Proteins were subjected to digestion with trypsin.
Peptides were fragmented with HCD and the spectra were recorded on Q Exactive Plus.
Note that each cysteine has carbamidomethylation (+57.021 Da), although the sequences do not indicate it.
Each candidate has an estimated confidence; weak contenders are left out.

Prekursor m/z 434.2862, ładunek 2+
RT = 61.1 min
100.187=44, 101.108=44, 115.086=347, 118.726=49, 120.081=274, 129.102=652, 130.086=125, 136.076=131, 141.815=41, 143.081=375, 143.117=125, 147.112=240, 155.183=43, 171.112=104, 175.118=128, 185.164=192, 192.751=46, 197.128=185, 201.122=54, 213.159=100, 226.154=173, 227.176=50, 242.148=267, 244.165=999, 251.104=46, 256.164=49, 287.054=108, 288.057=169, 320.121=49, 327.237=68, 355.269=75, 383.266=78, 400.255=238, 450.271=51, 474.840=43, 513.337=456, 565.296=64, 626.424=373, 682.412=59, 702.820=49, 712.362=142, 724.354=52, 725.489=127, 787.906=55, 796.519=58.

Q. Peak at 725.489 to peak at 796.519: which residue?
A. The gap is 71.030, which matches alanine (A), residue mass 71.037.

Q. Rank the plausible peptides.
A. AAVLLGVPK
Posterior probability: 99%

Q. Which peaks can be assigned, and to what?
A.
101.108  imm(K)
115.086  a2
129.102  y1-H2O
130.086  y1-NH3
143.081  b2
143.117  int(AV-CO)
147.112  y1
171.112  int(AV)
185.164  int(VL-CO)
197.128  int(VP)
213.159  int(VL)
226.154  y2-H2O
227.176  int(LL)
242.148  b3
244.165  y2
383.266  int(VLLG)
400.255  y4
513.337  y5
626.424  y6
725.489  y7
796.519  y8